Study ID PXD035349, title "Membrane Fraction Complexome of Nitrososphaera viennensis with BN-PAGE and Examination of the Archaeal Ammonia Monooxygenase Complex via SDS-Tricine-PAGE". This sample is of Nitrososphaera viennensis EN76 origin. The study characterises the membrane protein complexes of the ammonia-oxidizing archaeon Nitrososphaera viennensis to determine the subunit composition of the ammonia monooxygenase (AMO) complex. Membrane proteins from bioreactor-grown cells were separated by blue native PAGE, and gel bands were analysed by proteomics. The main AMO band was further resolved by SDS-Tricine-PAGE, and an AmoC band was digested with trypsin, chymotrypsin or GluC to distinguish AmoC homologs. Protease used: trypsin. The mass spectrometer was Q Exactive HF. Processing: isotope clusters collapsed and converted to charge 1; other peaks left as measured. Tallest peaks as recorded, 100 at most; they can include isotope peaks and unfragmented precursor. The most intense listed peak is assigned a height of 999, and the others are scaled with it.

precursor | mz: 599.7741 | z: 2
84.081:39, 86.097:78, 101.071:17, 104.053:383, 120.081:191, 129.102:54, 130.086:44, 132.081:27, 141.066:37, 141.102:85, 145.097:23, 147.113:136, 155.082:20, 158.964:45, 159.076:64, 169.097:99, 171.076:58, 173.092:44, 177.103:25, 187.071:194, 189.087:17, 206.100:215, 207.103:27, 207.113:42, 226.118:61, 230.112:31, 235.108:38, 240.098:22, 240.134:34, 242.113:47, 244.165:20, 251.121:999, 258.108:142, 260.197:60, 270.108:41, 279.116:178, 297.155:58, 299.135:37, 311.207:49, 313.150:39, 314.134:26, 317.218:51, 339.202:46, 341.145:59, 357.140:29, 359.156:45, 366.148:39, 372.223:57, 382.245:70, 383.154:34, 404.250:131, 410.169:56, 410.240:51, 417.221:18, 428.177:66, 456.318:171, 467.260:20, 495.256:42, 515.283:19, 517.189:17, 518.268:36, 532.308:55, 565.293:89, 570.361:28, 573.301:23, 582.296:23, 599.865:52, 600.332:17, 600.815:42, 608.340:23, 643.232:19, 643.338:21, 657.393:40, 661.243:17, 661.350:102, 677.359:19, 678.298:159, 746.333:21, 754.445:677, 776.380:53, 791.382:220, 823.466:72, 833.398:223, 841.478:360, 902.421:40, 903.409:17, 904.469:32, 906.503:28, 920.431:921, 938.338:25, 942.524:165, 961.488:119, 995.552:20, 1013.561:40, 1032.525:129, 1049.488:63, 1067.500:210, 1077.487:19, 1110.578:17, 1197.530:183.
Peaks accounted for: 84.081 (imm(K-17)), 86.097 (imm(L/I)), 101.071 (imm(Q)), 104.053 (imm(M)), 120.081 (imm(F)), 129.102 (y1-18), 130.086 (y1-17), 147.113 (y1), 207.113 (int FS-28), 230.112 (int EQ-28), 235.108 (int FS), 240.098 (int EQ-18), 251.121 (a2), 258.108 (int EQ), 260.197 (y2), 279.116 (b2), 317.218 (y3), 366.148 (b3), 404.250 (y4), 515.283 (y5-17), 532.308 (y5), 643.338 (y6-18), 661.350 (y6), 776.380 (y7), 833.398 (y8), 902.421 (y9-18), 903.409 (y9-17), 920.431 (y9), 1049.488 (y10-18), 1067.500 (y10)
ID: MFSGDEQSGIK 99%
PTMs: none; Bonds covered: 10 of 10; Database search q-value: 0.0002; From protein: dolichyl-phosphooligosaccharide-protein glycotransferase (NVIE_025270, A0A060HUN4); Position in protein: 557-567; Species: Nitrososphaera viennensis; Precursor neutral mass: 1197.534 Da; Order not fixed by the main ion series: none